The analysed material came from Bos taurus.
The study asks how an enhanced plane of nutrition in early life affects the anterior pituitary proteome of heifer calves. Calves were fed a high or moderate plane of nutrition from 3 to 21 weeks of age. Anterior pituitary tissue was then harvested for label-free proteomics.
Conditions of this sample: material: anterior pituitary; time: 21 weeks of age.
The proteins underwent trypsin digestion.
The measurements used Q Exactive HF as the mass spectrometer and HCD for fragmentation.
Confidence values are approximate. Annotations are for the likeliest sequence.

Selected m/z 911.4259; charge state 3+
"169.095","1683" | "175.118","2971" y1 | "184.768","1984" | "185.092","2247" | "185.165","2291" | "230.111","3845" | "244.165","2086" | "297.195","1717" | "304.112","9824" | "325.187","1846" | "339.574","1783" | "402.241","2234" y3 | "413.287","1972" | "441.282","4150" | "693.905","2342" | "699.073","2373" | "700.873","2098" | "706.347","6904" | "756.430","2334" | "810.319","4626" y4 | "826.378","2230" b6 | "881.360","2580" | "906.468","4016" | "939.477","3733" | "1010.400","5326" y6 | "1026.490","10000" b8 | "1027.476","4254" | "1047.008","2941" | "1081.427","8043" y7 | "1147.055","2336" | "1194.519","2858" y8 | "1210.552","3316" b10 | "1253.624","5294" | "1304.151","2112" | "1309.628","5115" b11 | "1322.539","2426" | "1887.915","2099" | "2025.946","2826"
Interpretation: VYYREDLSPSVTQLAAEC(+305.07)VQR
Conf.: good, 90%
Also possible: none close
Chemical formula: C115H182N32O41S2
Monoisotopic mass: 2731.2582 Da
Precursor error: -0.8 ppm
Bond coverage: 10 of 20
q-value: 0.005
Protein match: Nidogen-1 (NID1, A6QNS6)
Location: 120-140
Species: Bos taurus
Precursor neutral mass: 2731.256 Da
Order not shown by the fragments: V1-D6, L7-S8, P9-S10, T12-Q13, A16-E17, V19-Q20